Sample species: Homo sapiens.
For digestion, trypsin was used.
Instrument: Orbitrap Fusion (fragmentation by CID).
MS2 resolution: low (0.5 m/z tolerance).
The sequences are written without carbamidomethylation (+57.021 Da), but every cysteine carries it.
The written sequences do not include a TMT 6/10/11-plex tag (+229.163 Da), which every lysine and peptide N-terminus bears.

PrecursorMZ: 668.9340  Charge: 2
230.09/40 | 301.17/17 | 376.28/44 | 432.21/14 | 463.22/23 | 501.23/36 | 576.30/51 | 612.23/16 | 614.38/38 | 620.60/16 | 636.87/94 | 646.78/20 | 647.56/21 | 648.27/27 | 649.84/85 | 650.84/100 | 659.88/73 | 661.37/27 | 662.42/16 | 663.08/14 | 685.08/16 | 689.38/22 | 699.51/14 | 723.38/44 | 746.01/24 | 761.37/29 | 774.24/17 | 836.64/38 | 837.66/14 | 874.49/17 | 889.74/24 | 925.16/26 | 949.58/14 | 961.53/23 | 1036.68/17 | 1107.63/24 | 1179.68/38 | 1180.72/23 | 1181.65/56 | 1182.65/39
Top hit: ASLIFSLK (confidence 95%)
PTMs: only the fixed ones
Elemental formula: C58[13C]8H111N11[15N]2O15
Backbone bonds with an ion: 6 of 7
Protein match: Tryptophan 5-hydroxylase 1 (TPH1, P17752)
Observed mass: 1335.853 Da
Interpreted peaks:
mz,ion
301.17,b1
376.28,y1
501.23,b3
576.30,y3
614.38,b4
659.88,precursor-H2O 2+
723.38,y4
761.37,b5
836.64,y5
837.66,y5 M+1
949.58,y6
961.53,b7
1036.68,y7